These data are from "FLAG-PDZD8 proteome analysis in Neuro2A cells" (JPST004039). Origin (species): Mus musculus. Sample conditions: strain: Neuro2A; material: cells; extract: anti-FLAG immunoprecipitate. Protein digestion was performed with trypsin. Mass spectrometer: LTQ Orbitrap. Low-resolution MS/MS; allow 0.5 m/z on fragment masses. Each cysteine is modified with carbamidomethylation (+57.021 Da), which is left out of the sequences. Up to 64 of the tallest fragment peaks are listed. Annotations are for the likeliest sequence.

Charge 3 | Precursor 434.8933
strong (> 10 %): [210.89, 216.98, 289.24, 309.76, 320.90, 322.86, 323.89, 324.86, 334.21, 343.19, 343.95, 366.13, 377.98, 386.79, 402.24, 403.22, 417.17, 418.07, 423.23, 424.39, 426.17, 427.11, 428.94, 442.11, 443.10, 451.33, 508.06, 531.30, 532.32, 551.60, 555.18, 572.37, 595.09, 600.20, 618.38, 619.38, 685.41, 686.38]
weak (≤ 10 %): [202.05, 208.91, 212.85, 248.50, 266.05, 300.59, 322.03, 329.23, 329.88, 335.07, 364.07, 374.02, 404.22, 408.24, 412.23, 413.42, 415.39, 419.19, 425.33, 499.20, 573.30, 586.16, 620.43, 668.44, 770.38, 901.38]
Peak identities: 289.24 (y2), 402.24 (y3), 366.13 (y6^2), 572.37 (b5), 901.38 (b8), 451.33 (b8^2), 508.06 (b9^2), 668.44 (b6-H2O), 403.22 (y3 M+1), 573.30 (b5 M+1)
Match: TIELDNSQINR
Estimated confidence: very strong
Modified residues: none | Elemental formula: C53H91N17O21 | Monoisotopic mass: 1301.6575 Da | Bonds covered: 3 of 10 | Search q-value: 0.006 | Measured neutral mass: 1301.658 Da